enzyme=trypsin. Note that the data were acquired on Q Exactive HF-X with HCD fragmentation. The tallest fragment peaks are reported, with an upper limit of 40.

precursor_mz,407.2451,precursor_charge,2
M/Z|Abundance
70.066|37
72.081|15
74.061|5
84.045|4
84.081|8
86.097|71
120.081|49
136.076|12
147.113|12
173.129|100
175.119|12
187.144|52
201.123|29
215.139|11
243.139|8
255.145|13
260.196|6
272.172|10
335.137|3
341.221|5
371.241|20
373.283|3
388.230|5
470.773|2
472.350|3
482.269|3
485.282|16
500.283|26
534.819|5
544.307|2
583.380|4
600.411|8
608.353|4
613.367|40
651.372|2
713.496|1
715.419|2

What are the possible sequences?
SLLEVPR, 0.99

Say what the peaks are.
a2 173.129, imm. L/I 86.097, y5 613.367, imm. P 70.066, b2 201.123, y4 500.283, y3 371.241, imm. V 72.081, y2-NH3 255.145, y1 175.119, y2 272.172, imm. E-H2O 84.045, y4-H2O 482.269

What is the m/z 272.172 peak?
m/z 272.172 is identified as y2, representing the last 2 residues (PR), charge 1+.

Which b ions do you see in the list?
b2.

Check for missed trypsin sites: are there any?
Missed sites: 0.

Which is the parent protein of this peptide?
Pleckstrin homology domain-containing family A member 7 (Plekha7, Q3UIL6), residues 553 to 559.